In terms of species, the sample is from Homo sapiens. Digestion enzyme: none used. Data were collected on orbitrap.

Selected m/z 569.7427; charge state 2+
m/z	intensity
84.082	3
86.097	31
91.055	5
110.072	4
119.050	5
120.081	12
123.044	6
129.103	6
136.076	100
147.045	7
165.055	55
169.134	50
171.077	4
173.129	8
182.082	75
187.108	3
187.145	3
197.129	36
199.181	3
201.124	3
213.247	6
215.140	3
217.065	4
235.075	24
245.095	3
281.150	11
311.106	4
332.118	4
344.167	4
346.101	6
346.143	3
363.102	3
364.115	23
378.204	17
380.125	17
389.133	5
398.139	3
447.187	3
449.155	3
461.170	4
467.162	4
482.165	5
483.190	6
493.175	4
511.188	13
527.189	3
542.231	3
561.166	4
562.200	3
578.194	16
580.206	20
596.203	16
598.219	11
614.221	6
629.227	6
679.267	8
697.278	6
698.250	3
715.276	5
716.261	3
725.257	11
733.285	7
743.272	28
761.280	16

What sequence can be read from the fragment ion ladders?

The precursor has m/z 569.7427 and charge 2+, which gives a neutral mass of 1137.471 Da.

y ions: C-terminus first, starting mass water plus a proton (19.018):
y1 182.082: +163.064 = Y
y2 281.150: +99.068 = V
y3 378.204: +97.054 = P
Step from the final y ion to the whole peptide (MH+): 760.27 = a gap, not read here

b series, N-terminal residue first, counted from a proton (1.007):
b2 235.075: +234.068 = a mass that would fit C + M, or M(+15.99) + S
b3 364.115: +129.040 = E
b4 511.188: +147.073 = F
b5 598.219: +87.031 = S
b6 761.280: +163.061 = Y
Delta (MH+ - H2O - last b): 359.19 = a gap, not read here

That gives [234.068 Da]EFSYPVY; these steps do not settle the rest.

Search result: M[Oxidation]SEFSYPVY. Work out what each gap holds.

Gap 234.068 -> M[Oxidation]S (234.067)
The peptide's calculated mass is 1137.469 Da.

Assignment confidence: very high, 99%
Ion assignments: Imm-F (120.081), Imm-Y (136.076), PV-CO internal (169.134), b2-CH4SO (171.077), y1 (182.082), PV internal (197.129), b2-H2O (217.065), b2 (235.075), y2 (281.150), b3 (364.115), y3 (378.204), b4-CH4SO (447.187), a4 (483.190), b4-H2O (493.175), b4 (511.188), b5-H2O (580.206), b5 (598.219), a6 (733.285), b6-H2O (743.272), b6 (761.280)